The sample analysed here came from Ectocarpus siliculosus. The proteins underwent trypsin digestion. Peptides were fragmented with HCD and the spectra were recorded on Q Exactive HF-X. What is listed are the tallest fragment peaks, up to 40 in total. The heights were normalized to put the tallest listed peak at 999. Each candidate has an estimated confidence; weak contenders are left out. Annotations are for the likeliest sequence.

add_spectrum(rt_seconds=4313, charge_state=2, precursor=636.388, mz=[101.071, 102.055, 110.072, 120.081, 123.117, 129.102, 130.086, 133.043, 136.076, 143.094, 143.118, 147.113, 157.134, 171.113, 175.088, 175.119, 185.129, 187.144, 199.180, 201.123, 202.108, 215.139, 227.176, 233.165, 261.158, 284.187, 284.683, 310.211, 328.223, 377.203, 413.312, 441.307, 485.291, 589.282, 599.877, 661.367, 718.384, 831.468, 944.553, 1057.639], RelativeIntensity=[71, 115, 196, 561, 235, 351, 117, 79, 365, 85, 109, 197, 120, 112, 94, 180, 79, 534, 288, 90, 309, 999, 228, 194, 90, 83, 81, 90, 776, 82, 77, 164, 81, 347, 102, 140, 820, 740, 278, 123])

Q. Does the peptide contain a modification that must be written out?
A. No reportable modification.

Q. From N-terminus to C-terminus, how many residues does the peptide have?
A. 13 amino acid residues.

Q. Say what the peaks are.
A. 175.12 (y1) | 661.37 (y7) | 718.38 (y8) | 831.47 (y9) | 944.55 (y10) | 1057.64 (y11) | 215.14 (b2) | 328.22 (b3) | 441.31 (b4) | 310.21 (b3-H2O) | 187.14 (a2) | 413.31 (a4) | 143.12 (internal-LG-CO) | 171.11 (internal-LG) | 199.18 (internal-LL-CO) | 227.18 (internal-LL)

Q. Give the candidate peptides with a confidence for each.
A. {"TLLILGGTGTLGR": 0.99}

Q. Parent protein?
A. Uncharacterized protein ycf39 (ycf39, D1J6Z7), residues 2 to 14.